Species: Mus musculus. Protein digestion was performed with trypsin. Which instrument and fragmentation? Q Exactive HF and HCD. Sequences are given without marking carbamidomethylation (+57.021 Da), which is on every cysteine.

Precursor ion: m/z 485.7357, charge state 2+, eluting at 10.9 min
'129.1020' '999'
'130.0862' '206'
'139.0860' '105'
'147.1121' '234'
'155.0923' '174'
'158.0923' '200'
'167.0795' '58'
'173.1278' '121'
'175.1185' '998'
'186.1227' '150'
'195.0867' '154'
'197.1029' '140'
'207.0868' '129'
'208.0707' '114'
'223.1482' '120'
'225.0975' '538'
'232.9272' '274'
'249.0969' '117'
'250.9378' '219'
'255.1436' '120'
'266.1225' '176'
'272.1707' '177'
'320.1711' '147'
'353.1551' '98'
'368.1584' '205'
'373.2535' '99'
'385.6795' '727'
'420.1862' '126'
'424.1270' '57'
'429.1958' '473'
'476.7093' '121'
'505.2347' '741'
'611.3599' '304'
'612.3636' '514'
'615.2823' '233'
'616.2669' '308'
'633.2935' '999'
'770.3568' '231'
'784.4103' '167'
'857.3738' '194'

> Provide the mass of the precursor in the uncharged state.
Neutral mass: 969.457 Da; formula: (m/z − 1.00728) × 2.

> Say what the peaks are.
175.1185: y1 +R, 505.2347: y4 +SQD, 633.2935: y5 +Q, 770.3568: y6 +H, 385.6795: y6++, 429.1958: y7++ +S, 158.0923: y1-NH3, 615.2823: y5-H2O, 616.2669: y5-NH3, 420.1862: y7-H2O++, 320.1711: b3-H2O, 173.1278: a2, 197.1029: internal SH-CO, 207.0868: internal SH-H2O, 225.0975: internal SH, 266.1225: internal HQ, 353.1551: internal SHQ

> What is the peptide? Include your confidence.
ISHQSQDR
Chance of being right: 0.99
Could also be: none

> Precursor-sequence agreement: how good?
Calculated m/z: 485.7387; error: -6.1 ppm.